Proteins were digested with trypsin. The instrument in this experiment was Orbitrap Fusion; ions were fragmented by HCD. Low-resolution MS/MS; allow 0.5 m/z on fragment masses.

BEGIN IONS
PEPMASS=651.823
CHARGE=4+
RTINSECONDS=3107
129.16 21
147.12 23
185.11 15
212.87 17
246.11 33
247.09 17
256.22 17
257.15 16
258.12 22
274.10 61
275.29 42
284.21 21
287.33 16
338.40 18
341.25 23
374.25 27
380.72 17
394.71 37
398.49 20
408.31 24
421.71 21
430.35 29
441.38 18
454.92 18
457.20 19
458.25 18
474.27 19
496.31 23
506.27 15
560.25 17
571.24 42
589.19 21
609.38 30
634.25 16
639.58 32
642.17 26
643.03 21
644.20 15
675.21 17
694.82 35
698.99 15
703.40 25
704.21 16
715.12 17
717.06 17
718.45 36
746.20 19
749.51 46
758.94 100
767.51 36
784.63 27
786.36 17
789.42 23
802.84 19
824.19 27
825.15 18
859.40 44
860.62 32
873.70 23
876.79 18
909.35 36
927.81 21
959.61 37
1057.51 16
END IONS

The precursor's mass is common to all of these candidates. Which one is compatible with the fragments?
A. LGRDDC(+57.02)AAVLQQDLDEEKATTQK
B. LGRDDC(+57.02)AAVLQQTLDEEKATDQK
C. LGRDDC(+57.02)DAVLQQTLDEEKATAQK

Chosen: B (LGRDDC(+57.02)AAVLQQTLDEEKATDQK). A count of matched b and y ions gives 13 for A, 18 for B and 4 for C.

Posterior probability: 0.99
Fragment matches: 147.12 y1+ +K, 246.11 y4++ +TDQ, 639.58 y11++, 703.40 y12++ +Q, 767.51 y13++ +Q, 824.19 y14++ +L, 873.70 y15++ +V, 909.35 y16++ +A, 394.71 b7++, 859.40 b8+ +A, 430.35 b8++, 715.12 b13++, 1057.51 b19++, 258.12 y2-NH3+